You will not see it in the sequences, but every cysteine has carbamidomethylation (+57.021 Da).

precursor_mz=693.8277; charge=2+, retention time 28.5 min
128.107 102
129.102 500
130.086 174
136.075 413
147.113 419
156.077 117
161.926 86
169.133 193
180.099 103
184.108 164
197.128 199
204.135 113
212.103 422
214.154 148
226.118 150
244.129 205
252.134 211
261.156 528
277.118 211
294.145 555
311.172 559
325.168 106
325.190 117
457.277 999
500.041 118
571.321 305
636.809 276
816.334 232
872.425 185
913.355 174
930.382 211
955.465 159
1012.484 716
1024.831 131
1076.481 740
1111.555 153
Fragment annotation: y1-H2O (129.10); y1-NH3 (130.09); y1 (147.11); int. PV-CO (169.13); a2 (184.11); int. PV (197.13); b2 (212.10); y2-NH3 (244.13); y2 (261.16); b3-NH3 (294.15); b3 (311.17); y4 (457.28); y5 (571.32); y11^2 (636.81); b7 (816.33); y7 (872.43); b8-NH3 (913.36); b8 (930.38); y8-CH4SO (955.47); y9-CH4SO (1012.48); y9 (1076.48); y10-CH4SO (1111.56)
Putative peptide: NPVGM[Oxidation]DWNPVNK
Confidence in the match: 99%
Not ruled out: n/a
Molecular formula: C60H91N17O19S
Error: +0.8 ppm
Intensity explained: 79%
Bonds covered: 8 of 11
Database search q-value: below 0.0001
From protein: Glucose/sorbosone dehydrogenase-like protein (Fjoh_0422, A5FMV9)
Protein's organism: Flavobacterium johnsoniae
Neutral mass: 1385.641 Da
Order not fixed by the main ion series: G4-M5, D6-W7, P9-V10

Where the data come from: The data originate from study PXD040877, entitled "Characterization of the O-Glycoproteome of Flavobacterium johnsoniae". Organism of origin: Flavobacterium johnsoniae UW101. The sample: strain: UW101; extract: SDS-PAGE gel bands, trypsin digest. The digestion used trypsin. Run on Orbitrap Fusion Lumos.